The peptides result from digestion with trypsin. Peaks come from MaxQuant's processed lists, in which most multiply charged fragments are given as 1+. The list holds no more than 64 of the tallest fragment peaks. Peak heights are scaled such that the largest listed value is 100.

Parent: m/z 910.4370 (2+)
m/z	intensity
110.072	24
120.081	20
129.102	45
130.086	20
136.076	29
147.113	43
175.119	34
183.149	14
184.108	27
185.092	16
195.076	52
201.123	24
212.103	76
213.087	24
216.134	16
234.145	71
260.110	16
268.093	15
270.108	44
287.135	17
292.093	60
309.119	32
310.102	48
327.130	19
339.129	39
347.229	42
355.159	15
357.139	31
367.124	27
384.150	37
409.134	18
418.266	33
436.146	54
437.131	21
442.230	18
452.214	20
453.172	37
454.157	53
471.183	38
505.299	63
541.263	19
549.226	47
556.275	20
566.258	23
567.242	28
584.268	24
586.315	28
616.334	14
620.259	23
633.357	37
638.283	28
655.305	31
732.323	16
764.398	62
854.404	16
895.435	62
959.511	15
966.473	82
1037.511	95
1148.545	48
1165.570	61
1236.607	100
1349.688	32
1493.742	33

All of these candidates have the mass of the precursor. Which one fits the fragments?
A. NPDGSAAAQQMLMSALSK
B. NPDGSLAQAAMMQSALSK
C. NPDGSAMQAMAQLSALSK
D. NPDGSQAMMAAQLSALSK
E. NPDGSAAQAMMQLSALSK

B, which is NPDGSLAQAAMMQSALSK. b and y ions matched in the spectrum: 11 for A, 21 for B, 11 for C, 11 for D and 11 for E.

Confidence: high
Ion assignments:
mz,ion
147.113,y1
234.145,y2
347.229,y3
418.266,y4
505.299,y5
633.357,y6
764.398,y7
895.435,y8
966.473,y9
1037.511,y10
1165.570,y11
1236.607,y12
1349.688,y13
1493.742,y15
212.103,b2
327.130,b3
384.150,b4
471.183,b5
584.268,b6
655.305,b7
854.404,b9
129.102,y1-H2O
130.086,y1-NH3
216.134,y2-H2O
616.334,y6-NH3
1148.545,y11-NH3
195.076,b2-NH3
309.119,b3-H2O
310.102,b3-NH3
367.124,b4-NH3
453.172,b5-H2O
454.157,b5-NH3
566.258,b6-H2O
567.242,b6-NH3
638.283,b7-NH3
184.108,a2
556.275,a6
185.092,int(PD-CO)
201.123,int(SL)
213.087,int(PD)
270.108,int(PDG)
287.135,int(QSA)
357.139,int(PDGS)
541.263,int(PDGSLA)